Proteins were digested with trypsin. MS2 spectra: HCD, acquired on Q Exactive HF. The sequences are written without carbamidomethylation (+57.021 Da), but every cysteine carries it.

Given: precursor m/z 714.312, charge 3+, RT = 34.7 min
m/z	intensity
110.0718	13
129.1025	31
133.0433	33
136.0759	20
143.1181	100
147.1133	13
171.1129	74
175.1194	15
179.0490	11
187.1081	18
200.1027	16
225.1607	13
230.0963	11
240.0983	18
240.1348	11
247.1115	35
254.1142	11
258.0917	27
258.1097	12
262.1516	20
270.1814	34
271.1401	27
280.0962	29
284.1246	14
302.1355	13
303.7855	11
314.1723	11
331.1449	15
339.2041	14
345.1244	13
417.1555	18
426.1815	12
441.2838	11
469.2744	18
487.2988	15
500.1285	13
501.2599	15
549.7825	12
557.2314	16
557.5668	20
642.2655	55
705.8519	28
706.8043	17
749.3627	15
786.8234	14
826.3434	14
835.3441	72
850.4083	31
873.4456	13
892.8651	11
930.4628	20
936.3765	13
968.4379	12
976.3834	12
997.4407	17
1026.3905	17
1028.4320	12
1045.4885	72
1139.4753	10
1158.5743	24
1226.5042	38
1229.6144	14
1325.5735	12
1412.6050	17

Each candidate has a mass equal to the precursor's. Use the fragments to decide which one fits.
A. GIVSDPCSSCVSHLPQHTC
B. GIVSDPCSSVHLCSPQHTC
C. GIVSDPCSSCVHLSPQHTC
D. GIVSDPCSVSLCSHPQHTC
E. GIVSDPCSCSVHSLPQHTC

D. Matched b and y ion counts: 13 for A, 14 for B, 13 for C, 16 for D and 14 for E.

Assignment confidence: 0.99
Fragment matches: imm(H) at 110.0718 | imm(C(cam)) at 133.0433 | a2 at 143.1181 | b2 at 171.1129 | y1 at 179.0490 | internal VS at 187.1081 | internal PC-28 at 230.0963 | internal PC at 258.0917 | b3 at 270.1814 | y2 at 280.0962 | internal VSD-18 at 284.1246 | internal VSD at 302.1355 | b4-18 at 339.2041 | internal PCS at 345.1244 | y3 at 417.1555 | y5 at 642.2655 | y12(2+) at 706.8043 | y13(2+) at 786.8234 | y14-18(2+) at 826.3434 | y14(2+) at 835.3441 | y15(2+) at 892.8651 | y16(2+) at 936.3765 | y8 at 1026.3905 | y9 at 1139.4753 | y10 at 1226.5042 | y11 at 1325.5735 | y12 at 1412.6050